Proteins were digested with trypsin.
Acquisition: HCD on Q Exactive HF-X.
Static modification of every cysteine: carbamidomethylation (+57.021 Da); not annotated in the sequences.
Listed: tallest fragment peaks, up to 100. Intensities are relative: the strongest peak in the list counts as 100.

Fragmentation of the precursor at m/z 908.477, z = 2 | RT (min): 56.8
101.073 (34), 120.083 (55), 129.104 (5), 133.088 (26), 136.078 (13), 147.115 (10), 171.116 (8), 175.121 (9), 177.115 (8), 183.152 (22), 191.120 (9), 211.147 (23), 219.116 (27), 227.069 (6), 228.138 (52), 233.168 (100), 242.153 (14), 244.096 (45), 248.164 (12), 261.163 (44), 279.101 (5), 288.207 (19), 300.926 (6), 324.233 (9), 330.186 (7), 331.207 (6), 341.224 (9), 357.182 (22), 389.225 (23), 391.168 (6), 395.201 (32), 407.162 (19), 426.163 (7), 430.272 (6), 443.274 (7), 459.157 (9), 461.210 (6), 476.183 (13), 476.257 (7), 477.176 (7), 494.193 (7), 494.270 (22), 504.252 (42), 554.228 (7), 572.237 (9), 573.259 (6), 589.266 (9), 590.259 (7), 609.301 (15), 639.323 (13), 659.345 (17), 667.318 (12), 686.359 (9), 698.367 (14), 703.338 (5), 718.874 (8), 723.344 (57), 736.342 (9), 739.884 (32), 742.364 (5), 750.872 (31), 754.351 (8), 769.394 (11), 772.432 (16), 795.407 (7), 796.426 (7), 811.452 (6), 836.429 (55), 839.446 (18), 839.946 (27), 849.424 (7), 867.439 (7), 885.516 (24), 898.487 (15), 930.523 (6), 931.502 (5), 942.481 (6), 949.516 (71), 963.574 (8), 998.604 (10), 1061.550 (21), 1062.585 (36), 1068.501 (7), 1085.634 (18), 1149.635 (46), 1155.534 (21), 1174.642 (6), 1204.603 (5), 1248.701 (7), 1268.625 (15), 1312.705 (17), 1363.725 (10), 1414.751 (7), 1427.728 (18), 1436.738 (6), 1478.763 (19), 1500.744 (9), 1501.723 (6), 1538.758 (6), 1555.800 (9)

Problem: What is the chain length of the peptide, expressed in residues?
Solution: Length: 15 residues.

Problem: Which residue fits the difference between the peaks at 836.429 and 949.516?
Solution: The gap comes to 113.087. The residue that fits is leucine or isoleucine (L/I), residue mass 113.084.

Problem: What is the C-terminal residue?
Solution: K, that is, lysine.

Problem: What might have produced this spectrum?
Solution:
1. FIQDYSILINDVM[+15.9949]TK - 99%

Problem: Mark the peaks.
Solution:
mz,ion
233.168,a2+
949.516,y8+
723.344,y6+
836.429,y7+
120.083,imm F
228.138,int(IN)
1149.635,y10+
244.096,int(QD)
261.163,b2+
504.252,b4+
101.073,imm Q
395.201,y3+
885.516,y8-CH4SO+
389.225,b3+
357.182,int(IQD)
494.270,y4+
407.162,int(QDY)
839.446,a7+
1085.634,y10-CH4SO+
1427.728,y12+
1312.705,y11+
659.345,y6-CH4SO+
772.432,y7-CH4SO+
609.301,y5+
242.153,int(IQ)
136.078,imm Y
639.323,a5+
248.164,y2+
667.318,b5+
769.394,y13-H2O++
998.604,y9-CH4SO+
147.115,y1+
1363.725,y12-CH4SO+
1555.800,y13+
736.342,b6-H2O+
341.224,int(LIN)
754.351,b6+
849.424,b7-H2O+
1248.701,y11-CH4SO+
494.193,int(QDYS)
867.439,b7+
476.257,y4-H2O+
430.272,y4-CH4SO+
1538.758,y13-NH3+
931.502,y8-H2O+
129.104,y1-H2O+
279.101,int(DY)

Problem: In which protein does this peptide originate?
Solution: Inosine-5'-monophosphate dehydrogenase (guaB, A0A1D2KFH5, Brochothrix thermosphacta), residues 145 to 159.

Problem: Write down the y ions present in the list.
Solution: y1, y2, y3, y4, y5, y6, y7, y8, y10, y11, y12 and y13.